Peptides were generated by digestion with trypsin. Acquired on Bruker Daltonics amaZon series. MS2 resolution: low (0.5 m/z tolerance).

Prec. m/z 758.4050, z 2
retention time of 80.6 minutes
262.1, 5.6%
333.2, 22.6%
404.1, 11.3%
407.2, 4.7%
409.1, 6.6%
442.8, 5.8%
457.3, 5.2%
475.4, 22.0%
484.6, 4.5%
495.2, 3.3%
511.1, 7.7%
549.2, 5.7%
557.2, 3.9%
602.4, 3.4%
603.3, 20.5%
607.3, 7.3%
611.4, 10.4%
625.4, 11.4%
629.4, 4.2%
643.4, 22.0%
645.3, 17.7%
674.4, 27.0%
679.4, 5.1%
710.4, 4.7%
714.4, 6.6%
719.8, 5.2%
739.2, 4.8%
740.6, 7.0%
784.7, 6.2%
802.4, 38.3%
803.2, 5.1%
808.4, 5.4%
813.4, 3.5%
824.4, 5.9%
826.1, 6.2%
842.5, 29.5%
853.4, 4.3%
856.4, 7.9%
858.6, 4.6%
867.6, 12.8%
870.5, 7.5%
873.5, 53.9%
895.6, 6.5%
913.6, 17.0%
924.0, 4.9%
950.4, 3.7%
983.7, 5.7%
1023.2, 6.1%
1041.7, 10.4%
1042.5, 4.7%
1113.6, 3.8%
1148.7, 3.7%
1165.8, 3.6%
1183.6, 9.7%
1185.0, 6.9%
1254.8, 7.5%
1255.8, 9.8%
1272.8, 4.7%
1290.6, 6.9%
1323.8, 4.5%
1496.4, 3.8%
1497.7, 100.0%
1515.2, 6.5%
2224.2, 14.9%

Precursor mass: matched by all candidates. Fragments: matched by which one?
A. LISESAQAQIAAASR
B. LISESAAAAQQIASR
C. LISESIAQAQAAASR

Candidate C: LISESIAQAQAAASR. Matched fragment ions of the b and y series: 9 for A, 6 for B and 17 for C.

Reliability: 99%
Peak labels: 262.1 = y2, 333.2 = y3, 404.1 = y4, 475.4 = y5, 603.3 = y6, 674.4 = y7, 802.4 = y8, 873.5 = y9, 645.3 = y13^2, 643.4 = b6, 714.4 = b7, 842.5 = b8, 913.6 = b9, 1041.7 = b10, 1183.6 = b12, 1254.8 = b13, 457.3 = y5-H2O, 856.4 = y9-NH3, 625.4 = b6-H2O, 824.4 = b8-H2O, 895.6 = b9-H2O, 1165.8 = b12-H2O, 1323.8 = b14-H2O, 803.2 = y8 M+1